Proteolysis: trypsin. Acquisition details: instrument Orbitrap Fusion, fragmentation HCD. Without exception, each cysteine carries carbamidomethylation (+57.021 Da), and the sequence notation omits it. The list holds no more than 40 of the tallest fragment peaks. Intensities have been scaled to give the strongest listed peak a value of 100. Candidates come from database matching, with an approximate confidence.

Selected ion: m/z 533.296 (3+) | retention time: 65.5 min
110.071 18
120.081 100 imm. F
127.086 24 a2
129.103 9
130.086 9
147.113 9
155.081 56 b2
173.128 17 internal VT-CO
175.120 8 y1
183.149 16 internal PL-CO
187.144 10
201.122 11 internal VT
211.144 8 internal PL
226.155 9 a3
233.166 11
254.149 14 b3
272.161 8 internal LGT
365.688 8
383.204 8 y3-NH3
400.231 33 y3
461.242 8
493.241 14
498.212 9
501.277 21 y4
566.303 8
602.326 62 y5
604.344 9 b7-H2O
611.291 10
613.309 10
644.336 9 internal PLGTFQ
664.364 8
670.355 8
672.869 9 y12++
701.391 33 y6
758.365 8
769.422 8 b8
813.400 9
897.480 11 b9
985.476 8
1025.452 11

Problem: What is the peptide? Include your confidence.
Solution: GPVPLGTFQVTTPQR, 0.99

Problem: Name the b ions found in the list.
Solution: b2, b3, b8 and b9.

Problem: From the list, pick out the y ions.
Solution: y1, y3, y4, y5, y6 and y12.

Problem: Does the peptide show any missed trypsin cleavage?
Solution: None were missed.